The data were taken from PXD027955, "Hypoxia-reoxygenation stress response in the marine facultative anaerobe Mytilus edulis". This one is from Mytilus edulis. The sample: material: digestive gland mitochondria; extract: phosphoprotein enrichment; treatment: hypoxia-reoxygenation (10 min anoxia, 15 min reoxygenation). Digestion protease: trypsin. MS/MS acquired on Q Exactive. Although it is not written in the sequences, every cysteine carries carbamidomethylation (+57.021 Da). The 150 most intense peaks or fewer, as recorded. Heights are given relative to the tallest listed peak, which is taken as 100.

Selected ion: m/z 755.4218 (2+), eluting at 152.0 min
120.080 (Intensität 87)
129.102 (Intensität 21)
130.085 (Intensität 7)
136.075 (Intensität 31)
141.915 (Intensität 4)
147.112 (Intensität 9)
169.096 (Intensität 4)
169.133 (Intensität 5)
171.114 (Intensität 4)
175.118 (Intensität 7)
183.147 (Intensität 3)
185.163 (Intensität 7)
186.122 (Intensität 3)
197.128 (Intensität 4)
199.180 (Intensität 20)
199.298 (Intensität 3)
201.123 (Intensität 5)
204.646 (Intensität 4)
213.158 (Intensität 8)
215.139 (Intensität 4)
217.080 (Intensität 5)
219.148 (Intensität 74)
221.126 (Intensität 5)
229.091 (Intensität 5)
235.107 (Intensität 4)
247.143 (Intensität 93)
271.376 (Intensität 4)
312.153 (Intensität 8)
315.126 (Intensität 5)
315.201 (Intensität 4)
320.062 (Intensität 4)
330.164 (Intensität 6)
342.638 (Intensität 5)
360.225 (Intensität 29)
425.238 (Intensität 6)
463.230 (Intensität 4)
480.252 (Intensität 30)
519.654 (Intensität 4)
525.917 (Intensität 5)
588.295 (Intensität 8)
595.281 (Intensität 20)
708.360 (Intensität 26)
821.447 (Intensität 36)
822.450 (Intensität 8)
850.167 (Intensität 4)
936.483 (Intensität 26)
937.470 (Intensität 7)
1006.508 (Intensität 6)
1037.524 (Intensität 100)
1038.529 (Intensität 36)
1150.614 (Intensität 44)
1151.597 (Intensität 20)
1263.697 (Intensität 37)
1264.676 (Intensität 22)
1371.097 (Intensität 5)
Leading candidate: FVLITDILDTFGR, 0.99
PTMs: none
Theoretical neutral mass: 1508.8239 Da
Precursor error: +3.4 ppm
Matched intensity: 74%
Backbone bonds with an ion: 9 of 12
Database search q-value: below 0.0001
Precursor neutral mass: 1508.829 Da
Identified fragments:
y1: 175.118
y4: 480.252
y5: 595.281
y6: 708.360
y7: 821.447
y8: 936.483
y9: 1037.524
y10: 1150.614
y11: 1263.697
b2: 247.143
b3: 360.225
y4-NH3: 463.230
a2: 219.148
int. VL-CO: 185.163
int. IT-H2O: 197.128
int. VL: 213.158
int. IT: 215.139
int. TD: 217.080
int. ITD-H2O: 312.153
int. ITD: 330.164
imm(F): 120.080
y7 13C: 822.450
y9 13C: 1038.529